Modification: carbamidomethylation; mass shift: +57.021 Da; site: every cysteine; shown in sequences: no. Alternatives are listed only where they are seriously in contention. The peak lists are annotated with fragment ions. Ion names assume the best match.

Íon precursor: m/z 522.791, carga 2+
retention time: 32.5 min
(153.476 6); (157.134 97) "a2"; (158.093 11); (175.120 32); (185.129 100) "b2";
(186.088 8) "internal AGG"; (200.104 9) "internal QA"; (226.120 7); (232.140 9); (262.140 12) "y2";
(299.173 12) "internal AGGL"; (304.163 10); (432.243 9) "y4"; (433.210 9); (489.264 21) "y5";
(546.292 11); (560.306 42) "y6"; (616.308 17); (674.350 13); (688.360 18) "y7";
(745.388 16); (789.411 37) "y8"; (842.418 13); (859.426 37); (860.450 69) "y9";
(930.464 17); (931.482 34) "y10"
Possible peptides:
1. LAATQAGGLDK, very high, 99%
PTMs: none; Molecular formula: C44H77N13O16; Calculated monoisotopic mass: 1043.5611 Da; Explained intensity: 69%; Backbone bonds with an ion: 8 of 10; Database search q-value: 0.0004; Neutral mass: 1043.567 Da

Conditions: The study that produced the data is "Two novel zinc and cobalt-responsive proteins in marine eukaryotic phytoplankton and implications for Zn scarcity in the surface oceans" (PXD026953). The study asks how marine diatoms respond at the proteome level to scarce zinc and cobalt, and identifies two Zn/Co responsive proteins (ZCRP-A and ZCRP-B). In this dataset, Thalassiosira pseudonana cultures grown with added zinc (no cobalt) or with a range of added cobalt (no zinc) were analysed by label-free global proteomics. Conditions of this sample: organism: Thalassiosira pseudonana; strain: CCMP1335; material: whole cells; treatment: cobalt added (no zinc); time: log phase; medium: EDTA-buffered trace metal seawater medium. The protease here was trypsin. Mass spectrometer: Q Exactive.